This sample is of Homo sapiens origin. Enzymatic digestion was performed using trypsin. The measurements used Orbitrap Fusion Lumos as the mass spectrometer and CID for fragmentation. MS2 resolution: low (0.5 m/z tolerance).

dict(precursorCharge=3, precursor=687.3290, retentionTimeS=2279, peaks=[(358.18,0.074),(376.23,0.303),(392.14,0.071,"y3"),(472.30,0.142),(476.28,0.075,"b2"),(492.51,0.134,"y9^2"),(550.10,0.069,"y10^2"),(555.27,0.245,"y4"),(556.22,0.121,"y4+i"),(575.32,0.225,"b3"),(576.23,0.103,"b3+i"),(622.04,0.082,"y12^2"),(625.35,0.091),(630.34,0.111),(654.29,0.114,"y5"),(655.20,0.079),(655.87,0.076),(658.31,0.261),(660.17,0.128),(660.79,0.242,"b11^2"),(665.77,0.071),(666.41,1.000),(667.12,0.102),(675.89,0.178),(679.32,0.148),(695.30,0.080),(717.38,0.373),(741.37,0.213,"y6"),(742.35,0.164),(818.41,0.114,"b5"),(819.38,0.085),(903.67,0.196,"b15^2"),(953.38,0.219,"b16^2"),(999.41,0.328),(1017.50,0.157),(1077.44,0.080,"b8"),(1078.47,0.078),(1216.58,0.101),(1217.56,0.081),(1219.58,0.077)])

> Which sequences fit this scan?
(tmt)-M(ox)VVNEGSDGGQSVYHVH
Probability correct: 0.99
Other contenders: none